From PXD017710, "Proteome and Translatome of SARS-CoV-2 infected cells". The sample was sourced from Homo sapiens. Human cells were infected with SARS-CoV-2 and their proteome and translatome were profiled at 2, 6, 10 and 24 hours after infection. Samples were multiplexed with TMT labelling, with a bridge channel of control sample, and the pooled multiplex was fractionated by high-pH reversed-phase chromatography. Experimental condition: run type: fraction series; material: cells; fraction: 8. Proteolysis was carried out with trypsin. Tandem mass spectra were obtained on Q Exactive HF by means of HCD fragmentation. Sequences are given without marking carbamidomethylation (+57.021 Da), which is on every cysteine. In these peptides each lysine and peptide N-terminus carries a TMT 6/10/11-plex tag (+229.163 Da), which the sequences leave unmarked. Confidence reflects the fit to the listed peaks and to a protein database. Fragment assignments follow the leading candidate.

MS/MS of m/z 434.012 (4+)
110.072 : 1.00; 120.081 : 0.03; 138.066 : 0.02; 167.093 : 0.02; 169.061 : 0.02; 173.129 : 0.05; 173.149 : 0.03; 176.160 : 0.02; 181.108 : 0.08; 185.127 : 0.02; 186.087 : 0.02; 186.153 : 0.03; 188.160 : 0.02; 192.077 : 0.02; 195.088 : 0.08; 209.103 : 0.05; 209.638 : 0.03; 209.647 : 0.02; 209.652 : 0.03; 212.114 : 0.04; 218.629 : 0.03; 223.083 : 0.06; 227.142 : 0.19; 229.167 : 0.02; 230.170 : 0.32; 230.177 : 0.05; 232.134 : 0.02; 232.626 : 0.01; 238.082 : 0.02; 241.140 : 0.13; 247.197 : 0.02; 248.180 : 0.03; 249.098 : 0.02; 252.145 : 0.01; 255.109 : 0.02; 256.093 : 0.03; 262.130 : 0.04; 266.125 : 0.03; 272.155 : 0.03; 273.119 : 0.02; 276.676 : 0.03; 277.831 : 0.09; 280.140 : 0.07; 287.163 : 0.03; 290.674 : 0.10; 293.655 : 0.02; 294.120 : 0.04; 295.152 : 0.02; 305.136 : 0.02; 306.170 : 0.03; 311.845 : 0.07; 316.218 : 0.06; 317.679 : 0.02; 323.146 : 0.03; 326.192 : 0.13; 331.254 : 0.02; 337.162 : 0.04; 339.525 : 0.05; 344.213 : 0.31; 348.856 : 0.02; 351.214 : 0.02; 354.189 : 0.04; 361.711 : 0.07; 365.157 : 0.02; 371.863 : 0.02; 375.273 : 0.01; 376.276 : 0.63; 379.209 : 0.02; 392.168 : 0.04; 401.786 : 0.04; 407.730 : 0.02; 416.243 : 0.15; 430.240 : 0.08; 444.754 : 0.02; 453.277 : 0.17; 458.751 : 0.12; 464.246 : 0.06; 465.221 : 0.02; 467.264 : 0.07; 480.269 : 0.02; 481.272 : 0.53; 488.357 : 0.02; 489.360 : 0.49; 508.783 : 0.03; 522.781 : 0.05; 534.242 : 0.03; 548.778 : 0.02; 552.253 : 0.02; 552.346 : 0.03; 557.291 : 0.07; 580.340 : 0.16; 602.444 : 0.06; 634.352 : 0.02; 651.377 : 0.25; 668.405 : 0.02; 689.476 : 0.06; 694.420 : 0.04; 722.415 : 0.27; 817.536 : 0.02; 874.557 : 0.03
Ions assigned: y1+ +K (376.276), y2+ +L (489.360), y3+ +L (602.444), y4+ +S (689.476), y5+ +Q (817.536), y6+ +G (874.557), b1+ +N (344.213), b2+ +H (481.272), b2++ (241.140), b3+ +V (580.340), b3++ (290.674), b4+ +A (651.377), b4++ (326.192), b5+ +A (722.415), b5++ (361.711), b6++ +H (430.240), b6+++ (287.163), b7++ +G (458.751), b7+++ (306.170), b8++ +Q (522.781), b8+++ (348.856), b2-NH3+ (464.246), b2-H2O++ (232.134), b2-NH3++ (232.626), b4-NH3+ (634.352), b4-NH3++ (317.679), b9-H2O++ (557.291), a1+ (316.218), a2+ (453.277), a3+ (552.346), a5+ (694.420), internal HG-CO (167.093), internal AH-CO (181.108), internal GQ (186.087), internal HG (195.088), internal AH (209.103), internal GQS-H2O (255.109), internal AHG (266.125), internal GQS (273.119), internal AAH (280.140), internal HGQ (323.146), internal AAHG (337.162), internal HVAA (379.209), imm. H (110.072), cleaved tag (230.170)
Top candidate: NHVAAHGQSLLK
Conf.: 99%
Modifications: only the fixed ones; Elemental formula: C71[13C]8H131N21[15N]2O20; Matched intensity: 76%; Protein: Chromosome alignment-maintaining phosphoprotein 1 (CHAMP1, Q96JM3); Observed mass: 1732.019 Da